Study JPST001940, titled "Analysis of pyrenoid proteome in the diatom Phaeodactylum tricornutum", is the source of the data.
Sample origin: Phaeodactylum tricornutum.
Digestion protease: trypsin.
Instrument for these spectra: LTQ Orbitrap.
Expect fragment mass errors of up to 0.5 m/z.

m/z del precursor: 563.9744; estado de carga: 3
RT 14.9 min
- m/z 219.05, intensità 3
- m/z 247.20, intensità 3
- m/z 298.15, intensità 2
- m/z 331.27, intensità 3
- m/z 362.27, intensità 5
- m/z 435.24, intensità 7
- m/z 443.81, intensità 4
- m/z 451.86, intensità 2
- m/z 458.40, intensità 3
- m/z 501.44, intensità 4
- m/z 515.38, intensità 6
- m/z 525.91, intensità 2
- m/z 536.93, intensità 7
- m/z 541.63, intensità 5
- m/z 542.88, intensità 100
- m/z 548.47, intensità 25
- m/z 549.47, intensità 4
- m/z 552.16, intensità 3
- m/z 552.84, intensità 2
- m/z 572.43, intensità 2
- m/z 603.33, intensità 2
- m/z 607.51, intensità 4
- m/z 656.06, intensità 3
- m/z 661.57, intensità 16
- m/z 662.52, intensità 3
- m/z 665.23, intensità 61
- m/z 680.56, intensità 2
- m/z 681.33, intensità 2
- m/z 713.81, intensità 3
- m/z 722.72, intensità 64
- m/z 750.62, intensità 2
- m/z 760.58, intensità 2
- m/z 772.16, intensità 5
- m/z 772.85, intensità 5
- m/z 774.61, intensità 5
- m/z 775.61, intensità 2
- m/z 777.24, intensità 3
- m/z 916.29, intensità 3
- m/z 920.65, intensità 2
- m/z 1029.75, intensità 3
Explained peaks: 435.24 = y4, 548.47 = y5, 661.57 = y6, 774.61 = y7, 451.86 = y8^2+, 665.23 = y12^2+, 722.72 = y13^2+, 772.16 = y14^2+, 247.20 = b2, 362.27 = b3, 572.43 = b5, 1029.75 = b9, 607.51 = y11-H2O^2+, 656.06 = y12-H2O^2+, 549.47 = y5 M+1, 662.52 = y6 M+1, 775.61 = y7 M+1
First choice: M[Oxidation]VDPLTDKIIISNSK (99%)
Explained intensity: 56%
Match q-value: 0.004
Order not shown by the fragments: P4-L5, T6-D7, S12-K15